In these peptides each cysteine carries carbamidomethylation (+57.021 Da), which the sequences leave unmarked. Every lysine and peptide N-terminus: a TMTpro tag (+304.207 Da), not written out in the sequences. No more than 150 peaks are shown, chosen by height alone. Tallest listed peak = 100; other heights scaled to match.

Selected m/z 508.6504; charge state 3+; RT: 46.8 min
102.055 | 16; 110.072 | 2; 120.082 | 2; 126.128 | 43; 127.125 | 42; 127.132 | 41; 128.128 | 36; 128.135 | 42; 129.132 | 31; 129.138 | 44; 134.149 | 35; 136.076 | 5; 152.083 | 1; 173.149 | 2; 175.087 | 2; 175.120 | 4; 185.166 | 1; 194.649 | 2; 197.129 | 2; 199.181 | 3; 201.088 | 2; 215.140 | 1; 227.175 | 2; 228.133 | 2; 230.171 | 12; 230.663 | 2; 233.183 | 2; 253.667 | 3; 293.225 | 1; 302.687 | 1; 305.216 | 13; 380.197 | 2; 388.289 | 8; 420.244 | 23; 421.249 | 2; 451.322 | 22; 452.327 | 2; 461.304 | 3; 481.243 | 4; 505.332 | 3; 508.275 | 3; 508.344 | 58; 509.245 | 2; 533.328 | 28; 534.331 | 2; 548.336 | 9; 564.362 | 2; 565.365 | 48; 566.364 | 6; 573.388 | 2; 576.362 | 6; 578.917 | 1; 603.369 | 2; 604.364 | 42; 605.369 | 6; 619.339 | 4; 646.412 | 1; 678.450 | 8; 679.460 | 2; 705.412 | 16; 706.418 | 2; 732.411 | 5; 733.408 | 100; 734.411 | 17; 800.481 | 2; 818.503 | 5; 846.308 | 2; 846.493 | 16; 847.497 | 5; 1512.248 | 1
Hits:
* DLAELINK (99%)
Mods: only the fixed ones
Elemental formula: C56[13C]14H120N12[15N]4O20
Precursor mass error: +5.1 ppm
Share of listed intensity explained: 82%
Backbone bonds with an ion: 7 of 7
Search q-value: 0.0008
From protein: Protein-tyrosine kinase 2-beta (Ptk2b, Q9QVP9)
Protein's organism: Mus musculus
Annotated peaks:
* 102.055 = E immonium
* 126.128 = reporter
* 127.125 = reporter
* 127.132 = reporter
* 128.128 = reporter
* 128.135 = reporter
* 129.132 = reporter
* 129.138 = reporter
* 134.149 = reporter
* 199.181 = internal-LI-CO
* 201.088 = internal-AE
* 227.175 = internal-LI
* 305.216 = intact tag
* 420.244 = b1
* 421.249 = b1 M+1
* 451.322 = y1
* 452.327 = y1 M+1
* 505.332 = a2
* 533.328 = b2
* 534.331 = b2 M+1
* 548.336 = y2-NH3
* 565.365 = y2
* 566.364 = y2 M+1
* 604.364 = b3
* 605.369 = b3 M+1
* 678.450 = y3
* 705.412 = a4
* 706.418 = a4 M+1
* 733.408 = b4
* 734.411 = b4 M+1
* 818.503 = a5
* 846.493 = b5
* 847.497 = b5 M+1

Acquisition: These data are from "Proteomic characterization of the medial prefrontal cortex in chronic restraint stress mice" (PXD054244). The sample is from Mus musculus. Experimental condition: material: medial prefrontal cortex. Digested with trypsin. Instrument used: Orbitrap Fusion Lumos.